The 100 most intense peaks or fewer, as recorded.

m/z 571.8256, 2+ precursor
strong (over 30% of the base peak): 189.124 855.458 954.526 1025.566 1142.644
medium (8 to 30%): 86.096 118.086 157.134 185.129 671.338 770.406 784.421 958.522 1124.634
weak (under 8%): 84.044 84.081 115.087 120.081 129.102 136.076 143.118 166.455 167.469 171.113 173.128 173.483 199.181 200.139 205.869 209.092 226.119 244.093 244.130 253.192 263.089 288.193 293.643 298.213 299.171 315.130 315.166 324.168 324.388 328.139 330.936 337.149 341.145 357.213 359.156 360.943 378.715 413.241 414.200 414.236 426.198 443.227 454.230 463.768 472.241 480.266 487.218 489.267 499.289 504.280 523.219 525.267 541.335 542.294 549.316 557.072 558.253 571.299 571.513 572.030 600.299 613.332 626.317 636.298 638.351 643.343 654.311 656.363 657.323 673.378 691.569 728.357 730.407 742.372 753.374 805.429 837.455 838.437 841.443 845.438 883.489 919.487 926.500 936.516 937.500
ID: ALLDKDQAVAV
Probability: 0.99
PTMs: none; Chemical formula: C50H87N13O17; Calculated mass: 1141.6343 Da; Protein: DNA-dependent protein kinase catalytic subunit (PRKDC, P78527); Location: 3504-3514
Fragment matches:
1142.644	prec
954.526	b9
1025.566	b10
855.458	b8
189.124	y2
958.522	y9
157.134	a2
86.096	imm. L/I
185.129	b2
118.086	y1
784.421	b7
845.438	y8
84.081	imm. K-NH3
315.130	internal DQA
171.113	y2-H2O
244.093	internal DQ
298.213	b3
656.363	b6
244.130	internal DK
413.241	b4
541.335	b5
838.437	b8-NH3
936.516	b9-H2O
638.351	b6-H2O
937.500	b9-NH3
414.200	internal DQAV
443.227	internal KDQA
472.241	internal LDKD
288.193	y3
730.407	y7
837.455	b8-H2O
359.156	internal DKD
504.280	b10-H2O++
487.218	internal DKDQ
299.171	internal QAV
357.213	internal LDK
84.044	imm. Q-NH3

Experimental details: The sample under study is from Homo sapiens. Sample details: run type: fraction series; strain: SK-N-MC expressing HLA-A*02:01; material: cells; health: Ewing sarcoma; treatment: untreated; extract: HLA class I peptides (bb7.2 immunoprecipitation); fraction: 7. The peptides were analyzed without enzymatic digestion. The mass spectrometer used for acquisition was Orbitrap Fusion.